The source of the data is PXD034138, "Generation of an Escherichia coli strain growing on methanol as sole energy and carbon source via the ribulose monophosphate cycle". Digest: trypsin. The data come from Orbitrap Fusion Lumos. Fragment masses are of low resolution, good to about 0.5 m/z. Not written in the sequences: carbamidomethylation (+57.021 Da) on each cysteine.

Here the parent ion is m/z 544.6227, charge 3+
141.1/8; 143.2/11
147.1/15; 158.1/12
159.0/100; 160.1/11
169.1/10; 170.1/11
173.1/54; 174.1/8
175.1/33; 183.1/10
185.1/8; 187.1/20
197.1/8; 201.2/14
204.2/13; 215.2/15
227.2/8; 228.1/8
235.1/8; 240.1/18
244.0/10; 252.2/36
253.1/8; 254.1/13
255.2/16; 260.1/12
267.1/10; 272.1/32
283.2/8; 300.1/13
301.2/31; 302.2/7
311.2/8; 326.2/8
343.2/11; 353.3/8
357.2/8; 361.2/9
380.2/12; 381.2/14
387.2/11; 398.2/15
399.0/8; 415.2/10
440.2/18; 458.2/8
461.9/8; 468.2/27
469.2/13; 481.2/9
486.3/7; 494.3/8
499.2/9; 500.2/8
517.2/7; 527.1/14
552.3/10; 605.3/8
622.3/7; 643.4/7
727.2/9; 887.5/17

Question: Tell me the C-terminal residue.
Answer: The residue is lysine (K).

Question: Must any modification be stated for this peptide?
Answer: Yes, record cyclisation to pyroglutamate on the N-terminus.

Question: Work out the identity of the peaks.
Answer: {"a2": 141.1, "y1": 147.1, "imm W": 159.0, "b2": 169.1, "y2-NH3": 187.1, "y2": 204.2, "a3": 254.1, "y3-H2O": 283.2, "y3": 301.2, "y4-NH3 or y7^2": 398.2, "y4": 415.2, "y8^2": 461.9, "b4": 468.2, "y5": 552.3}

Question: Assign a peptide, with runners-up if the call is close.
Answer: (pyro)-QGIWIEKLEHNPGK (prob. 0.99)

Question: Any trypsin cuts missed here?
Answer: 1 (after K7).

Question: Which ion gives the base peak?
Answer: The identity of the m/z 159.0 peak is imm W: the immonium ion of tryptophan.

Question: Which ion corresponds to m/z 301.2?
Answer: Peak m/z 301.2 -> y3: the last 3 residues (PGK), charge 1+.